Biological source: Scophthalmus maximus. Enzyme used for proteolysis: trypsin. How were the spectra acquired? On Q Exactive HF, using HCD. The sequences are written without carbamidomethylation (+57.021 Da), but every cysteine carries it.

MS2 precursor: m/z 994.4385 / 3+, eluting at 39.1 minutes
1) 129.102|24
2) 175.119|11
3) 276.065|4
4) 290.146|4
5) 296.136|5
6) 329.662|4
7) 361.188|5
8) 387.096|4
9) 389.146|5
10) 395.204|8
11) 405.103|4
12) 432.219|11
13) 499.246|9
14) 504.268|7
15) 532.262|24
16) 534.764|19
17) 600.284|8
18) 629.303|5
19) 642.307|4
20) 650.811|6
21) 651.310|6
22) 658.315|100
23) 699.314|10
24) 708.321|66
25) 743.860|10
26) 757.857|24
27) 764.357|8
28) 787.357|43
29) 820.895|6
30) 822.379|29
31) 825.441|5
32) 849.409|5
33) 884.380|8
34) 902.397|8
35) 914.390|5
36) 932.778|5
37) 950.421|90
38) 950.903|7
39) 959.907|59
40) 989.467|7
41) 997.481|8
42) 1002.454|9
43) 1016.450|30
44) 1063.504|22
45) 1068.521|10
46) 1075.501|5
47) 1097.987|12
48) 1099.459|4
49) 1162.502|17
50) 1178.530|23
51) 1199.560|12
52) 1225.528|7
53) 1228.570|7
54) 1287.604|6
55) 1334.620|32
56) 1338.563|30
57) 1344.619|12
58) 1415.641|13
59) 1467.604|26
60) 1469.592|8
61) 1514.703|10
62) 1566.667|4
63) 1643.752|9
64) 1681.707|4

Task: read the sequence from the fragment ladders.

With a charge of 3+, the precursor at m/z 994.4385 amounts to 2980.294 Da as a neutral molecule.

y series (read from the C-terminus; start 19.018, water plus a proton):
y1 175.119: +156.101 = R
y2 290.146: +115.027 = D
y4 432.219: +142.073 = perhaps A + A
y6 658.315: +226.096 = a gap, perhaps E + P
y7 787.357: +129.042 = E
y8 950.421: +163.064 = Y
y9 1063.504: +113.083 = L/I
y10 1178.530: +115.026 = D
y11 1338.563: +160.033 = C(+57.02)
y12 1467.604: +129.041 = E
y13 1566.667: +99.063 = V
y14 1681.707: +115.040 = D
Whole peptide (MH+) minus the last y ion: 1299.59 = a gap, left open

b series, reading in from the N-terminus, initial value a proton (1.007):
b 296.136: +295.129 = a gap, left open
b 395.204: +99.068 = V
b 532.262: +137.058 = H
b 825.441: +293.179 = a gap, perhaps H + R
b 997.481: +172.040 = a gap, perhaps D + G
b 1068.521: +71.040 = A
b 1199.560: +131.039 = M
b 1415.641: +216.081 = a gap, perhaps D + T, or E + S
b 1514.703: +99.062 = V
b 1643.752: +129.049 = E

b 1199.560 plus y 1681.707 differs from the neutral mass plus two protons by 101.04 = T

These singly charged ions give only part of the sequence: [295.129]VH[293.179][172.040]AMTDVECDLYE[226.096][142.073]DR. Mass does not tell L from I, so L stands for either.

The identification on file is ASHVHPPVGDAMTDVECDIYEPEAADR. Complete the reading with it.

ASH accounts for the 295.129 gap (calc. 295.128).
PPV accounts for the 293.179 gap (calc. 293.174).
GD accounts for the 172.040 gap (calc. 172.048).
PE accounts for the 226.096 gap (calc. 226.095).
AA accounts for the 142.073 gap (calc. 142.074).
Its calculated mass is 2980.297 Da, and the precursor gives 2980.294.

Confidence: secure, 99%
Peak annotations: y1+ (175.119), internal-CD (276.065), y2+ (290.146), b3+ (296.136), y6++ (329.662), internal-VEC (389.146), b4+ (395.204), y4+ (432.219), b10++ (499.246), a5+ (504.268), b5+ (532.262), b11++ (534.764), b12++ (600.284), b13++ (650.811), b13++ iso1 (651.310), y6+ (658.315), b14-H2O++ (699.314), b14++ (708.321), b15++ (757.857), y7+ (787.357), b16++ (822.379), b8+ (825.441), b17++ (902.397), y8+ (950.421), b18-H2O++ (950.903), b18++ (959.907), b10+ (997.481), b19++ (1016.450), y9+ (1063.504), b11+ (1068.521), b20++ (1097.987), b21++ (1162.502), y10+ (1178.530), b12+ (1199.560), y22++ (1225.528), y11+ (1338.563), b14+ (1415.641), y12+ (1467.604), b15+ (1514.703), y13+ (1566.667), b16+ (1643.752), y14+ (1681.707)